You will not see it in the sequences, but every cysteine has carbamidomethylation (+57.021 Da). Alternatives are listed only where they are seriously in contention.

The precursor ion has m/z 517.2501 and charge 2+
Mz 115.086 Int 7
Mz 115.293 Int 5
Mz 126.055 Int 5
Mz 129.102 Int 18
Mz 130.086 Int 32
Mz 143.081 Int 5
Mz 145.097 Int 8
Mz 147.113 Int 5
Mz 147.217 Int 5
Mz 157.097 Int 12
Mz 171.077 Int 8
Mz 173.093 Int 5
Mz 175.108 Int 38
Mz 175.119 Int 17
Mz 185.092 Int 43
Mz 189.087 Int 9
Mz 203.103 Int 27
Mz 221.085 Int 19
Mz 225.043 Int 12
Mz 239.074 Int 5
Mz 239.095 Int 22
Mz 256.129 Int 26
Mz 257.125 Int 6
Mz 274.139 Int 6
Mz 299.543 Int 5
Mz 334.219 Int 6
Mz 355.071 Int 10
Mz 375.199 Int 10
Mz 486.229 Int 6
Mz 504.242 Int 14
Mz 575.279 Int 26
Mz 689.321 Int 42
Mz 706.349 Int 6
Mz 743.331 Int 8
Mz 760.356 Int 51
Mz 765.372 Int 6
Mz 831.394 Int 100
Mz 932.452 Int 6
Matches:
#1 TTAANAEAER, probability 99%
Mods: none; Chemical formula: C40H68N14O18; Theoretical neutral mass: 1032.4836 Da; Share of listed intensity explained: 70%; Bonds covered: 8 of 9; Protein: Myosin heavy chain (EHI_110180, C4LU72); Taxon: Entamoeba histolytica; Neutral mass: 1032.486 Da; Order taken from the database: A8-E9
What each peak is: int(AA-CO) at 115.09, int(AA) at 143.08, int(TA-CO) at 145.10, int(TA) at 173.09, a_2 at 175.11, y_1 at 175.12, b_2-H2O at 185.09, b_2 at 203.10, b_3-H2O at 256.13, int(AAN) at 257.13, b_3 at 274.14, y_3 at 375.20, y_4-H2O at 486.23, y_4 at 504.24, y_5 at 575.28, y_6 at 689.32, y_7-NH3 at 743.33, y_7 at 760.36, y_8 at 831.39, y_9 at 932.45

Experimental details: The sample was prepared from Entamoeba histolytica HM-1:IMSS. The proteins underwent trypsin digestion. For these measurements the instrument was Orbitrap Fusion Lumos.